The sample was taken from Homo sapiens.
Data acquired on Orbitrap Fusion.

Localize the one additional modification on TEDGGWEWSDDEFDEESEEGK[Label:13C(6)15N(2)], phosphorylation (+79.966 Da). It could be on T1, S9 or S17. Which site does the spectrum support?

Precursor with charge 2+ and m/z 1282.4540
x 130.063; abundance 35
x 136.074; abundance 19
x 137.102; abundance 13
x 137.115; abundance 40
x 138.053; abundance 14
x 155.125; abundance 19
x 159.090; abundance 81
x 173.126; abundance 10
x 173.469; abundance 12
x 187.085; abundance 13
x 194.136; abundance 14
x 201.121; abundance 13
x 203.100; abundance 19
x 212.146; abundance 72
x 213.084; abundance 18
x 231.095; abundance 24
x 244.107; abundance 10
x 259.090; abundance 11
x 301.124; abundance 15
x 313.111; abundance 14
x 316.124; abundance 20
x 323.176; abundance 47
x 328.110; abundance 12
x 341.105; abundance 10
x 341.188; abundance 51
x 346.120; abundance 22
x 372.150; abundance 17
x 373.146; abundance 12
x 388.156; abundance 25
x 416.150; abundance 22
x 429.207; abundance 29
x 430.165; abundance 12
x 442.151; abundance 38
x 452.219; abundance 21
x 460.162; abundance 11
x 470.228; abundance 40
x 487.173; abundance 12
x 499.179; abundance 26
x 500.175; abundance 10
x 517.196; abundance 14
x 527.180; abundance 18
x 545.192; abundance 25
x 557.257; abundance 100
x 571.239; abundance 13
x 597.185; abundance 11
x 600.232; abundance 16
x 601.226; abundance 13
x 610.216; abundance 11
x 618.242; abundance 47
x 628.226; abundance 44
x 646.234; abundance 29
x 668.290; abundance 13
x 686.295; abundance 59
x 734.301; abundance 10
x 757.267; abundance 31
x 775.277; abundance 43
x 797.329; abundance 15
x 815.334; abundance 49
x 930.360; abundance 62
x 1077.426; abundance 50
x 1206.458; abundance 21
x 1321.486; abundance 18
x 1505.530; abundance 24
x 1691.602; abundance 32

b2 at 231.095, b6 at 646.234 and b7 at 775.277 can be matched with the modification on S9, but not with it on T1. y5 at 557.257, y6 at 686.295 and y8 at 930.360 will fit S9 but will not fit S17. It is on S9, making the peptide TEDGGWEWS[Phospho]DDEFDEESEEGK[Label:13C(6)15N(2)].

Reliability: 99%
Ions assigned: 137.115 (y1-H2O), 155.125 (y1), 159.090 (imm(W)), 194.136 (y2-H2O), 203.100 (a2), 212.146 (y2), 213.084 (b2-H2O), 231.095 (b2), 244.107 (int GW), 259.090 (int EE), 301.124 (int GGW), 316.124 (int WE), 323.176 (y3-H2O), 328.110 (b3-H2O), 341.188 (y3), 346.120 (b3), 373.146 (int GWE), 416.150 (int DGGW), 430.165 (int GGWE), 442.151 (b5-H2O), 452.219 (y4-H2O), 460.162 (b5), 470.228 (y4), 557.257 (y5), 618.242 (a6), 628.226 (b6-H2O), 646.234 (b6), 668.290 (y6-H2O), 686.295 (y6), 757.267 (b7-H2O), 775.277 (b7), 797.329 (y7-H2O), 815.334 (y7), 930.360 (y8), 1077.426 (y9), 1206.458 (y10), 1321.486 (y11), 1505.530 (y13-H3PO4), 1691.602 (y14-H3PO4)